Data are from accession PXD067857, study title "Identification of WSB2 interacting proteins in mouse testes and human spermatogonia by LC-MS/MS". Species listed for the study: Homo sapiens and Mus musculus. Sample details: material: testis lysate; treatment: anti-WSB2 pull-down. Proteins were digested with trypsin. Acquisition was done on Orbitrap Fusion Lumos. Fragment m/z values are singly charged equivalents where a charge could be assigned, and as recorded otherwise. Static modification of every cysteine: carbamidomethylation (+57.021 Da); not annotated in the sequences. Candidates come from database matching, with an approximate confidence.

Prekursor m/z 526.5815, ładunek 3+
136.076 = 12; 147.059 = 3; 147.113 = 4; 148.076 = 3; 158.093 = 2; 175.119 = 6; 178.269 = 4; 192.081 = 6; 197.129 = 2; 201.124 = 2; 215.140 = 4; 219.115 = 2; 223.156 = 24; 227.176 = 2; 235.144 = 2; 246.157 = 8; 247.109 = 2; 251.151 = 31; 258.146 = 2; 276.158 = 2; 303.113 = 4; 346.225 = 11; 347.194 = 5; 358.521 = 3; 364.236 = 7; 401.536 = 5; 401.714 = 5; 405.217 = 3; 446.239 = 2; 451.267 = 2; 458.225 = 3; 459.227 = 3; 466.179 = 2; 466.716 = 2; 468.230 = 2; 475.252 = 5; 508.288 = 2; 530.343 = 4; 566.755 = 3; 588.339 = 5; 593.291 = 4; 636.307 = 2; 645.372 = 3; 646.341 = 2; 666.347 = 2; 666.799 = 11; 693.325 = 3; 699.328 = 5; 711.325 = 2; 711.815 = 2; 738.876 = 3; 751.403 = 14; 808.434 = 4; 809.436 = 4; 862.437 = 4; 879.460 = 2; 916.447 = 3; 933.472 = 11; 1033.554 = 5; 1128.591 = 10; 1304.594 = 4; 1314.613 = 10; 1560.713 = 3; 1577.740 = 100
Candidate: [Delta:H(2)C(2)]-YADERDRAEAEAR
Certainty: 0.40
Other candidates: another sequence or form (0.60)
Annotation: 1577.740 -> precursor; 136.076 -> immonium Y; 666.799 -> b11++; 246.157 -> y2; 175.119 -> y1; 401.536 -> y10+++; 401.714 -> y7++; 593.291 -> y10-NH3++; 566.755 -> b9++; 459.227 -> y8++; 446.239 -> y4; 466.716 -> b7++; 158.093 -> y1-NH3